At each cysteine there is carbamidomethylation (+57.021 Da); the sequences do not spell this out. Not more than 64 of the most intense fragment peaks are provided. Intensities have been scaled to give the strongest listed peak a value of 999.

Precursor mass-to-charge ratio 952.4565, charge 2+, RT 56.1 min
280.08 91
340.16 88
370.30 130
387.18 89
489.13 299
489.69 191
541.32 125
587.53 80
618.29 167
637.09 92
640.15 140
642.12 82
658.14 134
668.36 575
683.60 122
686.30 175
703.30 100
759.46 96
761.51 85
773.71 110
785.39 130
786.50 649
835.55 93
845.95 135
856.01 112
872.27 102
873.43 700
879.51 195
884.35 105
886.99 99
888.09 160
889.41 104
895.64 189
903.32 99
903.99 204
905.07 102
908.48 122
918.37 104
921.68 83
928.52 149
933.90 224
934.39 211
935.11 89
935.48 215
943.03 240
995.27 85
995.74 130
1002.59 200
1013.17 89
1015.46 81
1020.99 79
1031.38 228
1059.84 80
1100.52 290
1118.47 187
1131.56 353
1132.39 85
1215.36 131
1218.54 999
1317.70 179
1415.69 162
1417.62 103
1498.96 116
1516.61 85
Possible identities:
  LTEGGEVSEESPAETQIK (99%)
Modifications: none
Chemical formula: C79H130N20O34
Precursor error: -3.9 ppm
Bonds covered: 10 of 17
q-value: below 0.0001
Taxon: Prymnesium parvum
Measured neutral mass: 1902.898 Da
Order taken from the database: L1-E6, Q16-K18
Peak identities: y3-H2O (370.30), y4 (489.13), y5 (618.29), b7-H2O (668.36), b7 (686.30), y7 (786.50), y8 (873.43), b9-H2O (884.35), y9 (1002.59), b10 (1031.38), b11-H2O (1100.52), b11 (1118.47), y10 (1131.56), y10 isotope (1132.39), b12 (1215.36), y11 (1218.54), y12 (1317.70), b14 (1415.69), b15 (1516.61)

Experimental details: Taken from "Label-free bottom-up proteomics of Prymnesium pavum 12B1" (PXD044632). Source species: Prymnesium parvum. Recorded for this sample: strain: 12B1; material: lyophilized cell pellet; extract: tryptic peptides (urea/SDS lysate). Enzymatic digestion was performed using trypsin. MS/MS on Orbitrap Fusion, fragmentation by CID. Expect fragment mass errors of up to 0.5 m/z.